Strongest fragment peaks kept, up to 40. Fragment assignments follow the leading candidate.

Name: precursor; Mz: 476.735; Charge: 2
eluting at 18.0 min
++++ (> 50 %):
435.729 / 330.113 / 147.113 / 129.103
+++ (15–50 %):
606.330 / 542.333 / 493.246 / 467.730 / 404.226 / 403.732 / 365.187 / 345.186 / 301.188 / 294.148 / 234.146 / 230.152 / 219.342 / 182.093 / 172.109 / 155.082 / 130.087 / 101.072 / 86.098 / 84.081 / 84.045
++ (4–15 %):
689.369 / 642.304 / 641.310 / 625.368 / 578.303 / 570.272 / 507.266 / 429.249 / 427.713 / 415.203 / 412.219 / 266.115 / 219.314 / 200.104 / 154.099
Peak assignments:
84.045 imm(Q-NH3)
84.081 imm(K-NH3)
86.098 imm(L/I)
101.072 a1
129.103 y1-H2O
130.087 y1-NH3
147.113 y1
172.109 a2
182.093 b2-H2O
200.104 b2
230.152 y2-CH4SO
294.148 y2
301.188 y3-CH4SO
330.113 b3-NH3
365.187 y3
429.249 y4-CH4SO
467.730 parent-H2O++
493.246 y4
542.333 y5-CH4SO
570.272 b5-H2O
606.330 y5
641.310 b6-H2O
689.369 y6-CH4SO
Proposed sequence: QAM(ox)LQAM(ox)K
Match confidence: confident, 99%
Calculated mass: 951.4518 Da; Intensity explained: 63%; Observed mass: 951.455 Da; Order not fixed by the main ion series: Q1-A2

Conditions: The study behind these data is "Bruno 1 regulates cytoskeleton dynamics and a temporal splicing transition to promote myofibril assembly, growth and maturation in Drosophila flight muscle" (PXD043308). Taxonomy: Drosophila melanogaster. Sample details: material: flight muscle. Protein digestion was performed with trypsin. Data were collected with HCD fragmentation on Q Exactive HF.